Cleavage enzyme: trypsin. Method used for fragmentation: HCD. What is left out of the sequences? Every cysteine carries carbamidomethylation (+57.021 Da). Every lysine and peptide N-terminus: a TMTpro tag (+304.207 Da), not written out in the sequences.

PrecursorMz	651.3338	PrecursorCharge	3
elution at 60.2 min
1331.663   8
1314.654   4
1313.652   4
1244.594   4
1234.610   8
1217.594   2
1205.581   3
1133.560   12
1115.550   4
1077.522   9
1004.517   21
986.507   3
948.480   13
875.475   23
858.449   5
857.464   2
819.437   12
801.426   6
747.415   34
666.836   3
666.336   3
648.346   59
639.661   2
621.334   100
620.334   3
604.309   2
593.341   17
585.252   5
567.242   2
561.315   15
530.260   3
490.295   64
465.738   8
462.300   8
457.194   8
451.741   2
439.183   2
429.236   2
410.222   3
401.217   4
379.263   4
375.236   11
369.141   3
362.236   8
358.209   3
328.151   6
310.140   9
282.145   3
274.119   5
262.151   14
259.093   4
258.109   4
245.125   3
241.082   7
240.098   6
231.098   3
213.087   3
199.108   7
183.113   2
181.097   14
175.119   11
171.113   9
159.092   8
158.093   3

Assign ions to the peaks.
175.119 y1 +R
262.151 y2 +S
375.236 y3 +L
561.315 y4 +W
648.346 y5 +S
747.415 y6 +V
875.475 y7 +Q
1004.517 y8 +E
1133.560 y9 +E
1234.610 y10 +T
1331.663 y11 +P
666.336 y11 2+
362.236 b1 +G
490.295 b2 +Q
621.334 b3 +M
819.437 b5 +PT
948.480 b6 +E
1077.522 b7 +E
1205.581 b8 +Q
158.093 y1-NH3
245.125 y2-NH3
358.209 y3-NH3
857.464 y7-H2O
858.449 y7-NH3
429.236 y7-H2O 2+
986.507 y8-H2O
1115.550 y9-H2O
1313.652 y11-H2O
604.309 b3-NH3
801.426 b5-H2O
462.300 a2
593.341 a3
171.113 internal-PT-CO
181.097 internal-PT-H2O
199.108 internal-PT
213.087 internal-TE-H2O
231.098 internal-TE
240.098 internal-EQ-H2O
241.082 internal-EE-H2O
258.109 internal-EQ
259.093 internal-EE
274.119 internal-SW
310.140 internal-PTE-H2O
328.151 internal-PTE
457.194 internal-PTEE
585.252 internal-PTEEQ
159.092 W immonium
666.836 y11 2+ isotope
1314.654 y11-H2O isotope

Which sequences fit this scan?
GQMPTEEQVSWLSR
Estimated probability: 99%
Also possible: none found

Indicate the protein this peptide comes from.
Citrate synthase, mitochondrial (Cs, Q9CZU6), residues 126 to 139.